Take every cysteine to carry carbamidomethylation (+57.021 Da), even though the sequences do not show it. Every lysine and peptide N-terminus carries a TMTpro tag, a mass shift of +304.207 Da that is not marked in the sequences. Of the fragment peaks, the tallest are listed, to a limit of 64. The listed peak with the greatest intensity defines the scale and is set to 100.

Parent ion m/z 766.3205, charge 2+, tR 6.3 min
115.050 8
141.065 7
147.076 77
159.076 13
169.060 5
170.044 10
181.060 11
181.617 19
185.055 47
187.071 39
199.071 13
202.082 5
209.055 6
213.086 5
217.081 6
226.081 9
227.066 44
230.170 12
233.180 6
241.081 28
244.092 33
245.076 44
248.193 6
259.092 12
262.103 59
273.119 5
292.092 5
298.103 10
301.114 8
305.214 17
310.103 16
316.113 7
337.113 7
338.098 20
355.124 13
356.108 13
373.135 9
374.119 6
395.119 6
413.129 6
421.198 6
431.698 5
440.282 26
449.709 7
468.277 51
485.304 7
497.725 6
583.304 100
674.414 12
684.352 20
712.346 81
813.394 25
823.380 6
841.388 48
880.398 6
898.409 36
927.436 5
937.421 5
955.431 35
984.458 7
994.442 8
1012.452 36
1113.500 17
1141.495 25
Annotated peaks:
147.076  y1 +Q
262.103  y2 +D
468.277  b1 +Y
583.304  b2 +D
712.346  b3 +E
841.388  b4 +E
898.409  b5 +G
955.431  b6 +G
1012.452  b7 +G
1141.495  b8 +E
244.092  y2-H2O
245.076  y2-NH3
373.135  y3-H2O
374.119  y3-NH3
823.380  b4-H2O
880.398  b5-H2O
937.421  b6-H2O
994.442  b7-H2O
440.282  a1
684.352  a3
813.394  a4
927.436  a6
984.458  a7
1113.500  a8
115.050  int. GG
159.076  int. EG-CO
169.060  int. EG-H2O
187.071  int. EG
241.081  int. EE-H2O
259.092  int. EE
298.103  int. EEG-H2O
301.114  int. EGGG
316.113  int. EEG
305.214  intact tag
Interpretation: YDEEGGGEEDQ [0.99]
Modified residues: only the fixed ones; Molecular formula: C56[13C]7H91N13[15N]2O29; Monoisotopic mass: 1530.6283 Da; Mass error: -1.2 ppm; Peptide ends: one end was not made by the enzyme; Order not fixed by the main ion series: none

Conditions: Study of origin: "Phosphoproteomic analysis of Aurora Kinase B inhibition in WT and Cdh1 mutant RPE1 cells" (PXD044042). The sample originates from Homo sapiens. Recorded for this sample: strain: RPE1; material: cells; tmt mix: wild type and Cdh1 mutant, barasertib and untreated. The protease used was trypsin. MS/MS on Orbitrap Eclipse, fragmentation by HCD.